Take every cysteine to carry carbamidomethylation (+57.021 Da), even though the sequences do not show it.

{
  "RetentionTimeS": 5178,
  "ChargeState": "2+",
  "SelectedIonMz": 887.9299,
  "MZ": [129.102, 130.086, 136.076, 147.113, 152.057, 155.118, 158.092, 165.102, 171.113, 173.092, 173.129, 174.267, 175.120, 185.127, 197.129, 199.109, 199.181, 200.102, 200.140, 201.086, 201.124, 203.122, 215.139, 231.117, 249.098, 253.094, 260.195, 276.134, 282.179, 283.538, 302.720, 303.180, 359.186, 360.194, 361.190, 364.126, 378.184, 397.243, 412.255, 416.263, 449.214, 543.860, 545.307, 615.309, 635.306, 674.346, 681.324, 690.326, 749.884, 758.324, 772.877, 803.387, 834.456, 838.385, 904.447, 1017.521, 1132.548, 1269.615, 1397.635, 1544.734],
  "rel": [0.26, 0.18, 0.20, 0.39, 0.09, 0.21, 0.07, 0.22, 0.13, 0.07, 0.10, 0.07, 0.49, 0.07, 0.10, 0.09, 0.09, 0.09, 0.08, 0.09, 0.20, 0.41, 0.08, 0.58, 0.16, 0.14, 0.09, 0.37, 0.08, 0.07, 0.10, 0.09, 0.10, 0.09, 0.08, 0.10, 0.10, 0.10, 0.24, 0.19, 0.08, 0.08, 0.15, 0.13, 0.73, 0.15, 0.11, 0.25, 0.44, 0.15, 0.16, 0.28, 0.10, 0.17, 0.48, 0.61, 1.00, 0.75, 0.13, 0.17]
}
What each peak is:
175.120 → y1
303.180 → y2
416.263 → y3
545.307 → y4
674.346 → y5
803.387 → y6
904.447 → y7
1017.521 → y8
1132.548 → y9
1269.615 → y10
635.306 → y10++
1544.734 → y12
772.877 → y12++
838.385 → y13++
231.117 → b2
378.184 → b3
758.324 → b6
158.092 → y1-NH3
690.326 → y11-H2O++
203.122 → a2
197.129 → int. LT-H2O
215.139 → int. LT
253.094 → int. HD
276.134 → int. FQ
Call: VMFQHDLTEEEIQR
Confidence: 99%
Competing matches: -
Molecular formula: C76H119N21O26S
Calculated monoisotopic mass: 1773.8356 Da
Protein: Serine palmitoyltransferase 1 (sptl-1, P91079)
Organism: Caenorhabditis elegans
Precursor neutral mass: 1773.845 Da
Order not fixed by the main ion series: none

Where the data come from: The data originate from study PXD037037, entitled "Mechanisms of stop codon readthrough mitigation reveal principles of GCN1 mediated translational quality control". Organisms in this study: Caenorhabditis elegans and Homo sapiens. Proteolysis: trypsin. Instrument and fragmentation method: Q Exactive HF, HCD.